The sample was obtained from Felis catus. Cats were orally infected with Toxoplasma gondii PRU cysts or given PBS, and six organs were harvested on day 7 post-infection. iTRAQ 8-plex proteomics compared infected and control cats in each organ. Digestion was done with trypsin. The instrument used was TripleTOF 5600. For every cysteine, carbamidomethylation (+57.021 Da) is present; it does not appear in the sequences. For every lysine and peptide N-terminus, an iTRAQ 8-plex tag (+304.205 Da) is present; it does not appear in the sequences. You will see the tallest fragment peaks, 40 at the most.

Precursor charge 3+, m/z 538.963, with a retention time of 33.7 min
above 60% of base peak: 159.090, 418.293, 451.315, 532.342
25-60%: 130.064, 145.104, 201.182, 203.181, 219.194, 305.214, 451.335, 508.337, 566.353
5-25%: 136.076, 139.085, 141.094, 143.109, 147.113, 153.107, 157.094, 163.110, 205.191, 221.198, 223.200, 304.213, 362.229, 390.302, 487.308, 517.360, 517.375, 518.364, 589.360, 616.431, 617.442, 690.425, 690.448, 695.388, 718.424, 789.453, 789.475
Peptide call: INWAMEDK (confidence 99%)
Calculated monoisotopic mass: 1613.8697 Da | Explained intensity: 44% | Bonds covered: 7 of 7 | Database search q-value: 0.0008 | Neutral mass: 1613.867 Da | Order not fixed by the main ion series: none
Annotated peaks: 532.34 (b2); 159.09 (imm. W); 418.29 (b1); 451.32 (y1); 305.21 (intact tag); 566.35 (y2); 718.42 (b3); 390.30 (a1); 690.43 (a3); 789.45 (b4); 695.39 (y3)